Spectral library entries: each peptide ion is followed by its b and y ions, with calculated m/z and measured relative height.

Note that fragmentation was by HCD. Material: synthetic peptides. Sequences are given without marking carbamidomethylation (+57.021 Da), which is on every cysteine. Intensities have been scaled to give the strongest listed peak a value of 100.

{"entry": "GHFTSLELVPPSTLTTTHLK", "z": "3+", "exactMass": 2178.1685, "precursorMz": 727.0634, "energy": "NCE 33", "mass_to_charge": [147.113, 195.088, 260.197, 342.156, 386.685, 397.256, 407.245, 443.204, 498.303, 501.285, 530.236, 549.811, 598.338, 599.351, 643.320, 700.399, 772.362, 813.483, 885.446, 914.531, 984.515, 1001.563, 1098.615, 1195.668], "y": [5, 7, 7, 7, 2, 4, 1, 4, 3, 1, 5, 15, 100, 14, 9, 9, 46, 5, 39, 6, 19, 11, 28, 49], "ion": ["y1", "b2", "y2", "b3", "b7^2", "y3", "y7^2", "b4", "y4", "y9^2", "b5", "y10^2", "y11^2", "y5", "b6", "y6", "b7", "y7", "b8", "y8", "b9", "y9", "y10", "y11"]}

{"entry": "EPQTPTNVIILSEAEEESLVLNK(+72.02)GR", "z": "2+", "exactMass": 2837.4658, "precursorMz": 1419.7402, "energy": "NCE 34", "mass_to_charge": [175.119, 355.161, 659.383, 758.452, 958.568, 1416.733, 1632.807, 1745.892, 1858.976, 1972.060], "y": [100, 20, 25, 25, 28, 29, 54, 40, 26, 30], "ion": ["y1", "b3", "y5", "y6", "y8", "y12", "y14", "y15", "y16", "y17"]}

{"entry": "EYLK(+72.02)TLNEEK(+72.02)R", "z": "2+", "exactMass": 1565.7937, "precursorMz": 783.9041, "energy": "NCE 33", "mass_to_charge": [175.119, 293.113, 375.235, 406.197, 504.278, 581.309, 606.313, 633.320, 707.361, 747.363, 860.447, 961.495, 1161.611, 1274.695], "y": [16, 21, 11, 2, 9, 3, 2, 9, 2, 32, 37, 100, 43, 16], "ion": ["y1", "b2", "y2", "b3", "y3", "y8^2", "b4", "y4", "b5", "y5", "y6", "y7", "y8", "y9"]}

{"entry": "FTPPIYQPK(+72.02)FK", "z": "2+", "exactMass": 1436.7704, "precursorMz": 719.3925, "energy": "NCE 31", "mass_to_charge": [147.113, 249.123, 294.181, 346.176, 443.229, 494.297, 546.808, 556.313, 591.350, 595.334, 882.472, 995.556, 1092.609, 1144.604, 1189.662, 1291.672], "y": [9, 7, 6, 1, 1, 1, 26, 1, 17, 100, 16, 6, 17, 1, 10, 1], "ion": ["y1", "b2", "y2", "b3", "b4", "y3", "y8^2", "b5", "y4", "y9^2", "y6", "y7", "y8", "b9", "y9", "b10"]}

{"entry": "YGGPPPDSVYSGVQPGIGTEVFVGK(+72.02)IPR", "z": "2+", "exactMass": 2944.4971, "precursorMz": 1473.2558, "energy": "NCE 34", "mass_to_charge": [175.119, 272.172, 375.166, 385.256, 472.219, 642.393, 684.299, 741.462, 870.399, 888.530, 987.599, 1274.710, 1541.869], "y": [43, 43, 17, 19, 21, 26, 15, 13, 19, 26, 21, 28, 100], "ion": ["y1", "y2", "b4", "y3", "b5", "y5", "b7", "y6", "b9", "y7", "y8", "y11", "y14"]}

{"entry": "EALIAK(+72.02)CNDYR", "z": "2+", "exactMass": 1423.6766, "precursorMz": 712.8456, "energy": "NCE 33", "mass_to_charge": [175.119, 201.087, 314.171, 338.182, 427.255, 453.209, 498.292, 567.252], "y": [46, 100, 69, 83, 6, 7, 3, 14], "ion": ["y1", "b2", "b3", "y2", "b4", "y3", "b5", "y4"]}

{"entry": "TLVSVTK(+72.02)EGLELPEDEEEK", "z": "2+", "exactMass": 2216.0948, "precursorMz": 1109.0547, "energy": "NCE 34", "mass_to_charge": [147.113, 215.139, 314.207, 401.239, 534.241, 649.268, 875.363, 988.447, 1117.490, 1287.595, 1416.638, 1717.801], "y": [22, 43, 12, 8, 13, 15, 100, 27, 7, 31, 18, 8], "ion": ["y1", "b2", "b3", "b4", "y4", "y5", "y7", "y8", "y9", "y11", "y12", "y14"]}

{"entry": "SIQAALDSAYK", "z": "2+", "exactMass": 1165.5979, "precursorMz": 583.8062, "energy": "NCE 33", "mass_to_charge": [147.113, 201.123, 310.176, 329.182, 348.682, 381.213, 384.200, 400.219, 468.245, 471.256, 483.748, 583.272, 584.340, 696.356, 767.393, 838.430, 966.489], "y": [35, 48, 33, 32, 2, 21, 3, 10, 50, 4, 2, 94, 3, 45, 75, 100, 60], "ion": ["y1", "b2", "y2", "b3", "y6^2", "y3", "y7^2", "b4", "y4", "b5", "y9^2", "y5", "b6", "y6", "y7", "y8", "y9"]}

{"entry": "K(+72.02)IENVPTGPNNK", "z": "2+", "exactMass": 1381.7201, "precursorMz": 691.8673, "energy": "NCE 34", "mass_to_charge": [147.113, 261.156, 314.207, 443.250, 472.251, 529.273, 557.293, 630.321, 656.361, 727.373, 826.442, 940.485, 1069.527, 1182.611], "y": [12, 3, 23, 10, 9, 22, 10, 8, 14, 100, 11, 13, 32, 5], "ion": ["y1", "y2", "b2", "b3", "y4", "y5", "b4", "y6", "b5", "y7", "y8", "y9", "y10", "y11"]}

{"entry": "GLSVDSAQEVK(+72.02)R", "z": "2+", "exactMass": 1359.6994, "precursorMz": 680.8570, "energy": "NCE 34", "mass_to_charge": [171.113, 175.119, 258.145, 375.235, 474.303, 603.346, 731.405, 889.474, 986.479, 1004.501, 1103.569, 1190.601], "y": [33, 64, 24, 15, 12, 20, 24, 53, 9, 100, 18, 27], "ion": ["b2", "y1", "b3", "y2", "y3", "y4", "y5", "y7", "b10", "y8", "y9", "y10"]}

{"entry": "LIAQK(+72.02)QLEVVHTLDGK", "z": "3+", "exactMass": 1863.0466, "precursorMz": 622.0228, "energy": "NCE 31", "mass_to_charge": [147.113, 204.134, 227.175, 267.150, 298.213, 313.697, 319.161, 335.680, 377.727, 385.214, 426.271, 432.245, 434.748, 533.293, 555.811, 619.841, 626.387, 670.352, 719.899, 754.446, 769.420, 783.928, 819.446, 830.967, 867.530, 868.489, 875.989, 996.572, 997.531, 1110.615, 1238.674, 1438.790], "y": [27, 75, 100, 2, 14, 1, 23, 13, 2, 2, 10, 14, 1, 27, 7, 6, 4, 50, 41, 4, 28, 13, 46, 1, 2, 24, 4, 1, 38, 26, 12, 7], "ion": ["y1", "y2", "b2", "y5^2", "b3", "b5^2", "y3", "y6^2", "b6^2", "y7^2", "b4", "y4", "y8^2", "y5", "y10^2", "y11^2", "b5", "y6", "y12^2", "b6", "y7", "y13^2", "y14^2", "b14^2", "b7", "y8", "y15^2", "b8", "y9", "y10", "y11", "y12"]}

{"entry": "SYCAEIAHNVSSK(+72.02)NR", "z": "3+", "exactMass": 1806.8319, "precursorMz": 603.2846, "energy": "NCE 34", "mass_to_charge": [175.119, 251.103, 289.162, 489.278, 507.260, 542.778, 576.310, 599.320, 663.342, 663.842, 699.360, 762.410, 876.453, 1013.512, 1084.549, 1197.633, 1326.676], "y": [14, 26, 3, 4, 43, 24, 16, 19, 79, 25, 55, 40, 100, 65, 58, 15, 7], "ion": ["y1", "b2", "y2", "y3", "y8^2", "y9^2", "y4", "y10^2", "y5", "y11^2", "y12^2", "y6", "y7", "y8", "y9", "y10", "y11"]}

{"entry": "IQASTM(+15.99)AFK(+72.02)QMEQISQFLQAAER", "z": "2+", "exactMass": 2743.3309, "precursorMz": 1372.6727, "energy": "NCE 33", "mass_to_charge": [175.119, 242.150, 304.162, 313.187, 375.199, 400.219, 446.236, 574.294, 648.302, 687.378, 719.339, 834.447, 848.408, 866.408, 962.505, 1049.537, 1066.524, 1162.621, 1194.582, 1290.680, 1325.623, 1419.723, 1454.665, 1550.763, 1582.724, 1678.822, 1878.938], "y": [28, 29, 17, 16, 35, 3, 50, 41, 4, 41, 8, 36, 4, 5, 24, 100, 4, 32, 4, 28, 2, 29, 2, 31, 2, 23, 15], "ion": ["y1", "b2", "y2", "b3", "y3", "b4", "y4", "y5", "b6", "y6", "b7", "y7", "b14^2", "b8", "y8", "y9", "b9", "y10", "b10", "y11", "b11", "y12", "b12", "y13", "b13", "y14", "y15"]}